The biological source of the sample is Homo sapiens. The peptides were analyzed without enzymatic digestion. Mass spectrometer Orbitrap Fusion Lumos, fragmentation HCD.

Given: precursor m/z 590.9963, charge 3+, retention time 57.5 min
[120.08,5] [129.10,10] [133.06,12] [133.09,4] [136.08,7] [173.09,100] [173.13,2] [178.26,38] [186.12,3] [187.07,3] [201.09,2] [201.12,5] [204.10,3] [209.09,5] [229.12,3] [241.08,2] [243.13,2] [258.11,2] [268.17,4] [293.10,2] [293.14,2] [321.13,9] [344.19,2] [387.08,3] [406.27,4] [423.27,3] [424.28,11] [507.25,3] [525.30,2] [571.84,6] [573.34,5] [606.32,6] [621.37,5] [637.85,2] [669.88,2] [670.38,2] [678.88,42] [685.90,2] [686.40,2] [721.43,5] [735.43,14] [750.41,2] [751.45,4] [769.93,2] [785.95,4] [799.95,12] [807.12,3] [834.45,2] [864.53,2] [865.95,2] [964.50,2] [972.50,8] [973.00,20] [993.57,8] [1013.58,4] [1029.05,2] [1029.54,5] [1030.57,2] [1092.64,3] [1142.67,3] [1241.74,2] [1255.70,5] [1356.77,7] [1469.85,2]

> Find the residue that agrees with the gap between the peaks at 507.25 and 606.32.
Observed difference: 99.07. Matching residue: valine (V). Residue mass: 99.07.

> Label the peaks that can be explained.
y2 +PG 173.09
b4 344.19
b5 +Y 507.25
b6 +V 606.32
b11 1142.67
b11^2 571.84
b12 +V 1241.74
b12^2 621.37
b13 +D 1356.77
b13^2 678.88
b14 +L 1469.85
b14^2 735.43
b15^2 +E 799.95
y14-NH3^2 769.93
b13-H2O^2 669.88
b13-NH3^2 670.38
int. GK 186.12
int. DL-CO 201.12
int. DL 229.12
int. LE 243.13
imm(Y) 136.08

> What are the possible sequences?
TGGKYVPRAVLVDLEPG
ID confidence: very high, 99%